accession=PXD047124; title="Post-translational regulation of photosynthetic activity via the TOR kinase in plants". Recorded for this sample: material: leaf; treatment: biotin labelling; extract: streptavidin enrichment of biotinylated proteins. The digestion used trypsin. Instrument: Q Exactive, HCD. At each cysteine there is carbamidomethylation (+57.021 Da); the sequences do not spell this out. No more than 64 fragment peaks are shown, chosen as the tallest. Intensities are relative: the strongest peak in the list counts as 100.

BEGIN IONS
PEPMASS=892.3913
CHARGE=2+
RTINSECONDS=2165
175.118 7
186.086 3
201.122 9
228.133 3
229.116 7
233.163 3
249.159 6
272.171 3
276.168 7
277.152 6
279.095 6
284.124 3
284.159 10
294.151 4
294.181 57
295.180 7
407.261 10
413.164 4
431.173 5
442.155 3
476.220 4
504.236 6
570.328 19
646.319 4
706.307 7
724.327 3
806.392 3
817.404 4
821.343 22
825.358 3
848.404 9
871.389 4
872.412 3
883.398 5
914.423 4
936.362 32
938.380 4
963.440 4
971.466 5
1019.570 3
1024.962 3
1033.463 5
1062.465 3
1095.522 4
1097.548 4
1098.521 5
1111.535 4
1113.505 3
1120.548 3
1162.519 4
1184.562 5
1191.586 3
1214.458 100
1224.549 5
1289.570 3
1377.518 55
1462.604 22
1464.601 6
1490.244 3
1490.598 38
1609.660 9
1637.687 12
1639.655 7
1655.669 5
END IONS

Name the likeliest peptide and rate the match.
{"[Acetyl]-GGYRTEDDYDYLFK": 0.99}

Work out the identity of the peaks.
276.168 is y2-H2O, 277.152 is y2-NH3, 279.095 is internal DY, 294.181 is y2, 407.261 is y3, 442.155 is internal YDY, 476.220 is b4, 570.328 is y4, 706.307 is b6, 724.327 is y11-NH3(2+), 821.343 is b7, 848.404 is y6, 883.398 is precursor-H2O(2+), 936.362 is b8, 963.440 is y7, 1214.458 is b10, 1377.518 is b11, 1462.604 is a12, 1490.598 is b12, 1637.687 is b13

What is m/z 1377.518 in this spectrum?
The m/z 1377.518 peak is b11, meaning the first 11 residues (GGYRTEDDYDY), charge 1+.

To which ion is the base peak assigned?
mz=1214.458; ion=b10; description=the first 10 residues (GGYRTEDDYD), charge 1+

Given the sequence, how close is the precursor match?
Calculation gives m/z 892.3941, hence an error of -3.2 ppm.